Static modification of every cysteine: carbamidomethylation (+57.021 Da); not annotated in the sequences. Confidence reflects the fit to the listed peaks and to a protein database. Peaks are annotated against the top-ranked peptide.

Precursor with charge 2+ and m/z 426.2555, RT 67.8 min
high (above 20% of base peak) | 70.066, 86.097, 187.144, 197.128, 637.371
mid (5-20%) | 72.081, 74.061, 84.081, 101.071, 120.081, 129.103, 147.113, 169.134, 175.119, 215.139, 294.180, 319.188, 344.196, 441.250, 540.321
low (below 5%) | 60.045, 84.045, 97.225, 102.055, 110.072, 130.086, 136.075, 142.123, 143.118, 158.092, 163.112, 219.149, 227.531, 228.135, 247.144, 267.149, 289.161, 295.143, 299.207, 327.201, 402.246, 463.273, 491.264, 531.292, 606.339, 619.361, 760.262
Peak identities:
- 70.066: immonium P
- 72.081: immonium V
- 74.061: a1+
- 84.081: immonium K-NH3
- 86.097: immonium L/I
- 120.081: immonium F
- 129.103: y1-H2O+
- 130.086: y1-NH3+
- 147.113: y1+
- 187.144: a2+
- 197.128: b2-H2O+
- 215.139: b2+
- 219.149: VF-CO internal
- 247.144: VF internal
- 267.149: FF-CO internal
- 294.180: y2+
- 295.143: FF internal
- 319.188: y5++
- 344.196: PVF internal
- 441.250: y3+
- 491.264: PVFF internal
- 540.321: y4+
- 637.371: y5+
Candidates, best first: {"TLPVFFK": "99%"}
Calculated monoisotopic mass: 850.4953 Da; Mass error: +1.4 ppm; Intensity explained: 81%; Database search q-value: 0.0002; Protein's organism: Myxococcus xanthus; Stretches of unproven order: T1-L2
Probably mixed in: KGLPFSLELGGR/3 at m/z 425.25, with y1+ 175.119, y3+ 289.161, b3+ 299.207, y4+ 402.246, y5+ 531.292

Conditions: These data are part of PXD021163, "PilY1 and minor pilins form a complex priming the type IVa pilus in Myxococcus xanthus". In terms of species, the sample is from Myxococcus xanthus DK 1622. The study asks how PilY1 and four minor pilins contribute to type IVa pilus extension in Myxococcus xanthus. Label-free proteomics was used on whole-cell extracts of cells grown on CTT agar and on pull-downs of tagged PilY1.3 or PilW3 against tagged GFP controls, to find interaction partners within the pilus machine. Recorded for this sample: strain: DK1622 derivative. Protease for the digest: trypsin. Acquisition instrument: Q Exactive.